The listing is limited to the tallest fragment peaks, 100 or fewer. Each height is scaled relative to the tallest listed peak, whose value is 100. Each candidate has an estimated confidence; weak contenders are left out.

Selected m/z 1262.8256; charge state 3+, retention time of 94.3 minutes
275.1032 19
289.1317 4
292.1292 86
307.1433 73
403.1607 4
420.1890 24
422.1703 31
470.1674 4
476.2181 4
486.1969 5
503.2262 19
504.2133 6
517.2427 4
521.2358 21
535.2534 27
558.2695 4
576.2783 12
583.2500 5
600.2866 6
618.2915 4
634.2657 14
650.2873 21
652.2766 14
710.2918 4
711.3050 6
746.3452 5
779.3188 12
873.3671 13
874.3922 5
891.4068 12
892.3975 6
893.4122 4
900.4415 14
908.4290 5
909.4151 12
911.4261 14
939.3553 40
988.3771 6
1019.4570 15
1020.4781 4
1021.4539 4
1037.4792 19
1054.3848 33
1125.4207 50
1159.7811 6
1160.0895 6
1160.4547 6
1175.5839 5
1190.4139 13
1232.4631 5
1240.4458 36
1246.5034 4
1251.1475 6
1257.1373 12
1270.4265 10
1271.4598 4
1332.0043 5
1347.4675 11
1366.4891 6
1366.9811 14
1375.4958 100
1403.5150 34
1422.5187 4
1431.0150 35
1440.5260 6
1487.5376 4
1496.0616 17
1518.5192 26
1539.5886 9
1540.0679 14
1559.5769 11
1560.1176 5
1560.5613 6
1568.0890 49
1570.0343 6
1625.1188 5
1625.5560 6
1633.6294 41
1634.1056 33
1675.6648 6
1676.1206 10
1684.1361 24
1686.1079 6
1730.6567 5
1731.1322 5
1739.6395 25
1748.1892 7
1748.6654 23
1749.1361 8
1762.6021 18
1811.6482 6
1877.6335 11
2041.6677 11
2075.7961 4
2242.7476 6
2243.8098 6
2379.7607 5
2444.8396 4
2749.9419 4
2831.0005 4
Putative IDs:
1. YQQTMGSLQPLC(cam)HSDYDEDDYDADC(cam)EDIDC(cam)K | secure
Mods: carbamidomethylation on C12, carbamidomethylation on C25 and carbamidomethylation on C30; Chemical formula: C154H224N40O64S4; Precursor mass error: +4.3 ppm; Intensity explained: 75%; Order taken from the database: Y1-Q2, P10-L11, S14-Y16, E18-D19, C30-K31
Annotated peaks: 1375.4958 is y22++; 292.1292 is b2; 307.1433 is y2; 1125.4207 is y9; 1568.0890 is y26++; 1633.6294 is y27++; 939.3553 is y7; 1240.4458 is y10; 1431.0150 is y23-NH3++; 1403.5150 is y11; 1054.3848 is y8; 422.1703 is y3; 535.2534 is y4; 1518.5192 is y12; 1739.6395 is y29-NH3++; 1684.1361 is y28++; 420.1890 is b3; 521.2358 is b4; 650.2873 is y5; 503.2262 is b4-H2O; 1037.4792 is b9; 275.1032 is b2-NH3; 1762.6021 is y14; 1496.0616 is y24++; 1019.4570 is b9-H2O; 634.2657 is b5-H2O; 652.2766 is b5; 1366.9811 is y22-NH3++; 1190.4139 is y19++; 909.4151 is b8; 1257.1373 is p-NH3+++; 891.4068 is b8-H2O; 779.3188 is y6; 1559.5769 is y26-NH3++; 1877.6335 is y15; 1270.4265 is y20++; 1539.5886 is y25++; 1748.1892 is y29++; 892.3975 is b8-NH3; 2242.7476 is y18; 504.2133 is b4-NH3; 1366.4891 is y22-H2O++; 1560.5613 is b26-NH3++; 1811.6482 is b30-H2O++; 1625.1188 is y27-NH3++; 403.1607 is b3-NH3; 1487.5376 is y24-NH3++; 517.2427 is y4-H2O; 710.2918 is int(PLC(cam)HSD); 289.1317 is y2-H2O

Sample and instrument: The sample is from Homo sapiens. Recorded for this sample: strain: HEK293T; material: cells. The proteins underwent trypsin digestion. Precursor fragmentation: HCD.